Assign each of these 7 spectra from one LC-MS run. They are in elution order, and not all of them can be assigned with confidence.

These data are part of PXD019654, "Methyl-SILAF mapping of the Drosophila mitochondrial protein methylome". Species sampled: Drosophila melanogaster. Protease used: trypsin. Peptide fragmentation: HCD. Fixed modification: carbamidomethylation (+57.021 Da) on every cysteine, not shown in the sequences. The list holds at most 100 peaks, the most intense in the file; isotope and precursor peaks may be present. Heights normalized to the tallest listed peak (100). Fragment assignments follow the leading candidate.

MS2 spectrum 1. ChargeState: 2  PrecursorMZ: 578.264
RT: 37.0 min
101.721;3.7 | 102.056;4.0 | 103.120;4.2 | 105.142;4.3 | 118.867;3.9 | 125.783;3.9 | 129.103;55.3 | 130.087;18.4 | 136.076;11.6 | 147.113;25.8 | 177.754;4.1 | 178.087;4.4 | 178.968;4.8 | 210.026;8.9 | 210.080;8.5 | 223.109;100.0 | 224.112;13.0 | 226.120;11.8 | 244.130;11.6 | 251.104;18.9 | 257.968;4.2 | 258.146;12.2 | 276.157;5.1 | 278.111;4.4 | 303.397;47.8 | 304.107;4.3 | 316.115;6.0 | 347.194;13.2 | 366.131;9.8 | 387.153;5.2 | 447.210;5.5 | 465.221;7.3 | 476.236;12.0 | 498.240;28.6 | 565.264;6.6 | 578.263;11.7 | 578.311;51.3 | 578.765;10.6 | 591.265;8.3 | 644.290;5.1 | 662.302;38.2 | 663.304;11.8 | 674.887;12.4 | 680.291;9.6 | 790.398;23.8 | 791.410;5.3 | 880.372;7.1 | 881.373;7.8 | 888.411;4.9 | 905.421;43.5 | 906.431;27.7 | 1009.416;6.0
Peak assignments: [(147.11, "y1 +K"), (276.16, "y2 +E"), (347.19, "y3 +A"), (476.24, "y4 +E"), (591.27, "y5 +D"), (662.30, "y6 +A"), (790.40, "y7 +K"), (905.42, "y8 +D"), (251.10, "b2 +SY"), (366.13, "b3 +D"), (565.26, "b5 +KA"), (680.29, "b6 +D"), (880.37, "b8 +EA"), (1009.42, "b9 +E"), (129.10, "y1-H2O"), (130.09, "y1-NH3"), (258.15, "y2-H2O"), (644.29, "y6-H2O"), (223.11, "a2"), (578.26, "prec++"), (244.13, "int. DK"), (316.12, "int. ADE"), (387.15, "int. ADEA"), (102.06, "E immonium"), (136.08, "Y immonium"), (224.11, "a2 13C"), (578.77, "prec++ 13C"), (663.30, "y6 13C"), (881.37, "b8 13C"), (906.43, "y8 13C")]
First choice: SYDKADEAEK (confident, 99%)
Monoisotopic mass: 1154.5091 Da
Matched intensity: 69%

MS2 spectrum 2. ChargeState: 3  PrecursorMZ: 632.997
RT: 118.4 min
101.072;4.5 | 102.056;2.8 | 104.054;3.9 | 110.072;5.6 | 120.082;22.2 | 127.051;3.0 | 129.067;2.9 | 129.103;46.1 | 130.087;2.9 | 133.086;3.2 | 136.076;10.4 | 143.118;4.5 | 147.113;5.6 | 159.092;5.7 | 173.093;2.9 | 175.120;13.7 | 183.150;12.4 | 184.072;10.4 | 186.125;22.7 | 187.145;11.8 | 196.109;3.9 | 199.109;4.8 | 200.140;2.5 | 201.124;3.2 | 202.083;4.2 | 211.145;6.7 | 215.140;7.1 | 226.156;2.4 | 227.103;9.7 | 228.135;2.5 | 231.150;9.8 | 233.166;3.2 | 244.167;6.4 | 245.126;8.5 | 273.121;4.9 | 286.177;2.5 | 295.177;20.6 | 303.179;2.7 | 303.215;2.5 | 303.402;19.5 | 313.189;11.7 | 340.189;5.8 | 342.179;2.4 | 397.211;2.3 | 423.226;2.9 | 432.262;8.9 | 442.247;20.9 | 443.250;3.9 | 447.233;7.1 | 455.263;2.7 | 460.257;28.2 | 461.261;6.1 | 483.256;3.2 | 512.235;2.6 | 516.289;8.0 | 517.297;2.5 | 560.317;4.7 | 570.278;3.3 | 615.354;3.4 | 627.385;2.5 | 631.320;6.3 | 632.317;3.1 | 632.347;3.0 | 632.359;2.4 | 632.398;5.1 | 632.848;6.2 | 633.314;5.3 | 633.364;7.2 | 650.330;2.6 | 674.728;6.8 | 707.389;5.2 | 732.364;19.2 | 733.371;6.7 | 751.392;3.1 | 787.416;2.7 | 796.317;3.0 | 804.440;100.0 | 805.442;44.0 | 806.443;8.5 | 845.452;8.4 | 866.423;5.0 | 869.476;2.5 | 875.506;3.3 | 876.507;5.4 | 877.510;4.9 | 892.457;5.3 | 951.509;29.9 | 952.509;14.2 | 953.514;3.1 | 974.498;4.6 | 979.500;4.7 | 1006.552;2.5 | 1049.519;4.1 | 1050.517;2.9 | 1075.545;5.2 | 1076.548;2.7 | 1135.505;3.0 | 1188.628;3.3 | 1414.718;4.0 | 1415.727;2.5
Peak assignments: [(175.12, "y1 +R"), (303.18, "y2 +Q"), (516.29, "y4 +NV"), (631.32, "y5 +D"), (732.36, "y6 +T"), (845.45, "y7 +I"), (423.23, "y7++"), (974.50, "y8 +E"), (1075.55, "y9 +T"), (1188.63, "y10 +L"), (1414.72, "y12 +PE"), (202.08, "b3 +GSG"), (273.12, "b4 +A"), (483.26, "b6 +PI"), (650.33, "y11-H2O++"), (127.05, "b2-H2O"), (184.07, "b3-H2O"), (245.13, "a4"), (455.26, "a6"), (340.19, "int. IPE"), (342.18, "int. NVQ"), (570.28, "int. PELTE"), (101.07, "Q immonium"), (102.06, "E immonium"), (733.37, "y6 13C"), (1076.55, "y9 13C"), (1415.73, "y12 13C")]
First choice: GSGAPIPELTEITDNVQR (confident, 99%)
Monoisotopic mass: 1895.9589 Da
Matched intensity: 18%

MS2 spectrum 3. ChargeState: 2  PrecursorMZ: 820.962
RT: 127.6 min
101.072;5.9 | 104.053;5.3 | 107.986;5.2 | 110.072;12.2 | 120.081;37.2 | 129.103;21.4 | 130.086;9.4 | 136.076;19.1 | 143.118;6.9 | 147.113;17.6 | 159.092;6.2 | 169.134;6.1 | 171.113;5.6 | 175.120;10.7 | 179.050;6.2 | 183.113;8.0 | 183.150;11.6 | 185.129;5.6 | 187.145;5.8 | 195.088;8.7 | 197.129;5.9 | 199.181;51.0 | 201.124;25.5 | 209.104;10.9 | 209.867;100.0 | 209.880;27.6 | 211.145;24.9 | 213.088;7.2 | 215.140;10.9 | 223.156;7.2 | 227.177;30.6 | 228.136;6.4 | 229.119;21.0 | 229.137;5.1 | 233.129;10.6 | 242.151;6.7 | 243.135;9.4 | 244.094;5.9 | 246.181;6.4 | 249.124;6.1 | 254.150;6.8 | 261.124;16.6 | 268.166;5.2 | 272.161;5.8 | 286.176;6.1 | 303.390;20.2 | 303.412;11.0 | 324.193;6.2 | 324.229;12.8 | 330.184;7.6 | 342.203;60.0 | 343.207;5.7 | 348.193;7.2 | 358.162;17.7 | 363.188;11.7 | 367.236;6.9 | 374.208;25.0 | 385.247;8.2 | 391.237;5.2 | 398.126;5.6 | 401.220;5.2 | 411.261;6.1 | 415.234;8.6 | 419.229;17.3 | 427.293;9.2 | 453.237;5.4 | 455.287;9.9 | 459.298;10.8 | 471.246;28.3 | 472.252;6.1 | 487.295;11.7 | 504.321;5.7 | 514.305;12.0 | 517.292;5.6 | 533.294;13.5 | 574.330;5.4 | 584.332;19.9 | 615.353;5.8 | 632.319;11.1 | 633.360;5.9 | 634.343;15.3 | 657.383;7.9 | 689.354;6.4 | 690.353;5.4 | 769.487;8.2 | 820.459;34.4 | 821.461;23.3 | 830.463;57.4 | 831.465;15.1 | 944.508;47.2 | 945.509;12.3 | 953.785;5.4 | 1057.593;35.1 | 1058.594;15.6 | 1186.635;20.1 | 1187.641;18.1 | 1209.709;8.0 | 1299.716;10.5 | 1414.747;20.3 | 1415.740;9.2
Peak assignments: [(147.11, "y1 +K"), (363.19, "y3 +TS(+27.99)"), (533.29, "y5 +GL"), (634.34, "y6 +T"), (830.46, "y8 +PV"), (944.51, "y9 +N"), (1057.59, "y10 +I"), (1186.64, "y11 +E"), (1299.72, "y12 +L"), (1414.75, "y13 +D"), (227.18, "b2 +II"), (342.20, "b3 +D"), (455.29, "b4 +L"), (584.33, "b5 +E"), (129.10, "y1-H2O"), (130.09, "y1-NH3"), (324.19, "b3-H2O"), (199.18, "a2"), (427.29, "a4"), (254.15, "int. TGL-H2O"), (272.16, "int. TGL"), (358.16, "int. DLE"), (471.25, "int. IDLE"), (343.21, "b3 13C"), (472.25, "int. IDLE 13C"), (831.47, "y8 13C"), (945.51, "y9 13C"), (1058.59, "y10 13C"), (1187.64, "y11 13C"), (1415.74, "y13 13C")]
First choice: IIDLEINPVTGLTS(+27.99)K (leaning, 70%); alternatively IIDLEINPVTGLT(+27.99)SK (doubtful, 20%)
Same sequence; the site is what is uncertain.

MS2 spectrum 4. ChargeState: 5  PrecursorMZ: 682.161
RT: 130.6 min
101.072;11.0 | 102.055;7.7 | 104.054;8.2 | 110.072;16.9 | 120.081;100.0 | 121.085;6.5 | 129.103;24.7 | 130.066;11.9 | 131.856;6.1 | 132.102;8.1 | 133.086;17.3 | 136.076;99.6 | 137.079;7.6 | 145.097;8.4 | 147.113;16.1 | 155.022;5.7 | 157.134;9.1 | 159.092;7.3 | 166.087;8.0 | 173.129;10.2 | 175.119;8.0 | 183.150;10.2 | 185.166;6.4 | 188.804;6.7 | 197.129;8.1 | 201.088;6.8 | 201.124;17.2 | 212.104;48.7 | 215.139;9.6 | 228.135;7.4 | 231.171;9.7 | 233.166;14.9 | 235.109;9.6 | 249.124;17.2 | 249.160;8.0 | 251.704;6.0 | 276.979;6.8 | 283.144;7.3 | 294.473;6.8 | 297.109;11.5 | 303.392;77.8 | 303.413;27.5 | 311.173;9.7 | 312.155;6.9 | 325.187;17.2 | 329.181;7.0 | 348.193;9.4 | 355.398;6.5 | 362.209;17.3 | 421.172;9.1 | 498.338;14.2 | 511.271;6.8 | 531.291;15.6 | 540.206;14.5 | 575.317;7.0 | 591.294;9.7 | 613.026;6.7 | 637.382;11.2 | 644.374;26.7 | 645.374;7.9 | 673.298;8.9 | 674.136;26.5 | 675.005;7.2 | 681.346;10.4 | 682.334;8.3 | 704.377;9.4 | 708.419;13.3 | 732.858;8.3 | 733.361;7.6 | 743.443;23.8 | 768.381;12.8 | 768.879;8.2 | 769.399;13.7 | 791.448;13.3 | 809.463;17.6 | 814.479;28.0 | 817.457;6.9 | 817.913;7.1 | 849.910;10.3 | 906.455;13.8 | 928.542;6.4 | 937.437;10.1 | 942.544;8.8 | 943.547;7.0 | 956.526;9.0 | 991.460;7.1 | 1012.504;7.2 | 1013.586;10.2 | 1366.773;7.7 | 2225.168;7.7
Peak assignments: [(147.11, "y1 +K"), (769.40, "y7"), (906.46, "y8 +H"), (732.86, "y13++"), (768.38, "y14++ +A"), (849.91, "y15++ +Y"), (675.01, "y18+++ +PNI"), (637.38, "b6"), (708.42, "b7 +A"), (809.46, "b8 +T"), (956.53, "b9 +F"), (129.10, "y1-H2O"), (817.91, "y15-CH4SO++"), (791.45, "b8-H2O"), (1366.77, "b13-NH3"), (928.54, "a9"), (311.17, "int. PVN"), (325.19, "int. PNI"), (329.18, "int. QTV"), (348.19, "int. IYA"), (101.07, "Q immonium"), (104.05, "M immonium"), (110.07, "H immonium"), (120.08, "F immonium"), (136.08, "Y immonium"), (121.09, "F immonium 13C"), (137.08, "Y immonium 13C"), (733.36, "y13++ 13C"), (768.88, "y14++ 13C")]
First choice: GRIPVNATFQTVVPNIYAIGDCIHGPM(+15.99)LAHK picked at isotope +1 (leaning, 80%); alternatively GRIPVNATFQTVVPN(+0.98)IYAIGDCIHGPM(+15.99)LAHK (doubtful, 5%)
The 1 Da shift has two readings: isotope or deamidation.

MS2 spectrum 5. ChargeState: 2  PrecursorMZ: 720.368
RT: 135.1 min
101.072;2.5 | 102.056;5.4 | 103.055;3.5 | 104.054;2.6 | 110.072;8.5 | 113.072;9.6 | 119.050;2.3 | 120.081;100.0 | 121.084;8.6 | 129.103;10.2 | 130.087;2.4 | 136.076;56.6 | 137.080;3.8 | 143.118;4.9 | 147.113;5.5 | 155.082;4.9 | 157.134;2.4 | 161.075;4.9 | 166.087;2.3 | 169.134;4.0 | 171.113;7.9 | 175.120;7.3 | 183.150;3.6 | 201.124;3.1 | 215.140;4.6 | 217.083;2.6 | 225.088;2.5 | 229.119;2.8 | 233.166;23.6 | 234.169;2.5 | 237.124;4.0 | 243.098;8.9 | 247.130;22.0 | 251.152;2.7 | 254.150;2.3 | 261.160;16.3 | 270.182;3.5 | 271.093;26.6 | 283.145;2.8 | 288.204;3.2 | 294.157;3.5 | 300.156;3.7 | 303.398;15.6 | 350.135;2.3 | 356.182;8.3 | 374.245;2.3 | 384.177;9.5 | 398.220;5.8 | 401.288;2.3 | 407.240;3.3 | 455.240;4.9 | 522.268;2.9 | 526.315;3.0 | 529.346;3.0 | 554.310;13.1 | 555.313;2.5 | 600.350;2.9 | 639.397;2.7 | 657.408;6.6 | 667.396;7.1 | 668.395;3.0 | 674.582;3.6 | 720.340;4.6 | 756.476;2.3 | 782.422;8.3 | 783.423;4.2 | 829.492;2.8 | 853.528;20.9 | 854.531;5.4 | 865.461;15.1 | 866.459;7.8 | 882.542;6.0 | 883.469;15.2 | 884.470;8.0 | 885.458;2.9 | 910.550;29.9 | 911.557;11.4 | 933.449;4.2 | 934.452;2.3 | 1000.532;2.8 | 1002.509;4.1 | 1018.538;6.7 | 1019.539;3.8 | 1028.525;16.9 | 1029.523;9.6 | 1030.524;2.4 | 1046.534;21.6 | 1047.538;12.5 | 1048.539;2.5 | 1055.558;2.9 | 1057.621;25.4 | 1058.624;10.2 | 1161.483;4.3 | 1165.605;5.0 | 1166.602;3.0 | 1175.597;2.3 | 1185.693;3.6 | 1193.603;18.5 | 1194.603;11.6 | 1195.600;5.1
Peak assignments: [(247.13, "y2 +ID"), (261.16, "b2 +FL"), (398.22, "b3 +H"), (455.24, "b4 +G"), (554.31, "b5 +V"), (667.40, "b6 +L"), (782.42, "b7 +D"), (883.47, "b8 +T"), (1046.53, "b9 +Y"), (1193.60, "b10 +F"), (229.12, "y2-H2O"), (865.46, "b8-H2O"), (1028.53, "b9-H2O"), (1175.60, "b10-H2O"), (233.17, "a2"), (526.32, "a5"), (639.40, "a6"), (1018.54, "a9"), (1165.61, "a10"), (217.08, "int. DT"), (251.15, "int. LH"), (270.18, "int. GVL"), (294.16, "int. HGV"), (407.24, "int. LHGV"), (110.07, "H immonium"), (120.08, "F immonium"), (136.08, "Y immonium"), (121.08, "F immonium 13C"), (137.08, "Y immonium 13C"), (234.17, "a2 13C"), (555.31, "b5 13C"), (668.40, "b6 13C"), (783.42, "b7 13C"), (866.46, "b8-H2O 13C"), (884.47, "b8 13C"), (1019.54, "a9 13C"), (1029.52, "b9-H2O 13C"), (1030.52, "b9-H2O 13C2"), (1047.54, "b9 13C"), (1048.54, "b9 13C2"), (1166.60, "a10 13C"), (1194.60, "b10 13C"), (1195.60, "b10 13C2")]
First choice: FLHGVLDTYFID (confident, 99%)
Monoisotopic mass: 1438.7133 Da
Matched intensity: 58%

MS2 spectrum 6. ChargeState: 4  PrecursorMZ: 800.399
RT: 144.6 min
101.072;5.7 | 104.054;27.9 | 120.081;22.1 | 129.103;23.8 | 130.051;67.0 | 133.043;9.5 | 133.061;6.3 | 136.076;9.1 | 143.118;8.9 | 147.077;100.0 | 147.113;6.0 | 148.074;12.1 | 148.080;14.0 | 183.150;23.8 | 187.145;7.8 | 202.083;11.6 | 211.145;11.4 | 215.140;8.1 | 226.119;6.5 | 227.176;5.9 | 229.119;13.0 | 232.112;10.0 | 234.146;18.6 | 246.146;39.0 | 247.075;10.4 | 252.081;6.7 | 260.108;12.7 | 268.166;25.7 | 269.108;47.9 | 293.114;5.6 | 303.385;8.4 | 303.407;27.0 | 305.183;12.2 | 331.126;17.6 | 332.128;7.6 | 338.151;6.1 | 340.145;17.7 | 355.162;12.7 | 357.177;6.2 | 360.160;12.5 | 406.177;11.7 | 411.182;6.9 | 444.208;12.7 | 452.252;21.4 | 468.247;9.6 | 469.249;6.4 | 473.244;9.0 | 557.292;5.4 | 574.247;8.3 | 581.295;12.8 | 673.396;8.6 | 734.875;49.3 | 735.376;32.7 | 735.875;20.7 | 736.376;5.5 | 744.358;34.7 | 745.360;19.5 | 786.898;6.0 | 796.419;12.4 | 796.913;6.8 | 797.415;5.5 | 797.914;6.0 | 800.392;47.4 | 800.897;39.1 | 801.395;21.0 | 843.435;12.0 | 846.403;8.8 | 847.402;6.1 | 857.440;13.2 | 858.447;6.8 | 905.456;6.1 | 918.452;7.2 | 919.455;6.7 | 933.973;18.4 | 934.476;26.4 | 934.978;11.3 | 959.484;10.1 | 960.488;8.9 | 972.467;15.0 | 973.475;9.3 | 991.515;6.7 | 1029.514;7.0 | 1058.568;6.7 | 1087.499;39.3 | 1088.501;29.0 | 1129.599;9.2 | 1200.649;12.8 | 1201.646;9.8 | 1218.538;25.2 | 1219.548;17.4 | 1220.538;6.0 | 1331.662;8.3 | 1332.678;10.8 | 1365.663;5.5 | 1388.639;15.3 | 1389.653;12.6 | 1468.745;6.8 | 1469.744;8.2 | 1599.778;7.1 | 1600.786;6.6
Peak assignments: [(147.11, "y1 +K"), (234.15, "y2 +S"), (305.18, "y3 +A"), (452.25, "y4 +F"), (581.30, "y5 +E"), (744.36, "y6 +Y"), (857.44, "y7 +I"), (972.47, "y8 +D"), (1087.50, "y9 +D"), (1218.54, "y10 +M"), (1388.64, "y12 +GL"), (269.11, "b2 +MH"), (340.15, "b3 +A"), (411.18, "b4 +A"), (574.25, "b5 +Y"), (843.44, "b7 +IR"), (1468.75, "b14"), (734.88, "b14++"), (1599.78, "b15 +M"), (905.46, "b17++ +PL"), (933.97, "b18++ +G"), (129.10, "y1-H2O"), (268.17, "int. PLG"), (360.16, "int. LDM"), (104.05, "M immonium"), (120.08, "F immonium"), (136.08, "Y immonium"), (735.38, "b14++ 13C"), (735.88, "b14++ 13C2"), (736.38, "b14++ 13C3"), (745.36, "y6 13C"), (858.45, "y7 13C"), (934.48, "b18++ 13C"), (934.98, "b18++ 13C2"), (973.48, "y8 13C"), (1088.50, "y9 13C"), (1219.55, "y10 13C"), (1389.65, "y12 13C"), (1469.74, "b14 13C"), (1600.79, "b15 13C")]
First choice: MHAAYIRPGGVSLDMPLGLMDDIYEFASK picked at isotope +1 (confident, 99%)
Monoisotopic mass: 3196.5395 Da
Matched intensity: 47%

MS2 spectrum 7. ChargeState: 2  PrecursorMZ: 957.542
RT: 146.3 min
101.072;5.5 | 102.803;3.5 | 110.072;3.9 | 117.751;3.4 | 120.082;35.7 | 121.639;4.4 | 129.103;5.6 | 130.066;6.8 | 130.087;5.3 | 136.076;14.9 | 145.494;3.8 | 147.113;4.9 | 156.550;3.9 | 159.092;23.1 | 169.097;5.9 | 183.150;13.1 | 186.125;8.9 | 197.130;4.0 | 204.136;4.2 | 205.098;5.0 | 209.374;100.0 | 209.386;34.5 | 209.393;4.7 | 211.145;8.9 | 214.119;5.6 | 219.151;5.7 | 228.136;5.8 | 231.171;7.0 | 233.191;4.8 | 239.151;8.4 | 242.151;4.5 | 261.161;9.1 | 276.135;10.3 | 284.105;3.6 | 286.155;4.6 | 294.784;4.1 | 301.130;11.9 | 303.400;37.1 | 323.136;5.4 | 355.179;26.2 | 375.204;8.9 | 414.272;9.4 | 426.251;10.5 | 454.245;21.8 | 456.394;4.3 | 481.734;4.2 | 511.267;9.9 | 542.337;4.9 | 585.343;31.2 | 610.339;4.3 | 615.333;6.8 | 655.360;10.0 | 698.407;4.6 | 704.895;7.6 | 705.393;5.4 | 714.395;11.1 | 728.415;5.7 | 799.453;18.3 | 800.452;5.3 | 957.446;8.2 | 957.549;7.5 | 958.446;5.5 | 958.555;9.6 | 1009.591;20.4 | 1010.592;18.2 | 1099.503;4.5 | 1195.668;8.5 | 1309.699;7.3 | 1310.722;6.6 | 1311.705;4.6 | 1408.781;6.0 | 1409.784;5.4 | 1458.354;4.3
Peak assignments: [(231.17, "y2 +VL"), (698.41, "b6"), (799.45, "b7 +T"), (1009.59, "b9 +PI"), (1195.67, "b10 +W"), (655.36, "b11++ +N"), (1408.78, "b12 +V"), (704.90, "b12++"), (239.15, "b2-NH3"), (228.14, "int. VAG"), (276.14, "int. AGF"), (375.20, "int. VAGF"), (511.27, "int. PIWN"), (610.34, "int. PIWNV"), (120.08, "F immonium"), (159.09, "W immonium"), (705.39, "b12++ 13C"), (800.45, "b7 13C"), (1010.59, "b9 13C"), (1409.78, "b12 13C")]
First choice: VRPTIMTPIWNVAGFVL (fairly confident, 90%)
Monoisotopic mass: 1913.0597 Da
Matched intensity: 29%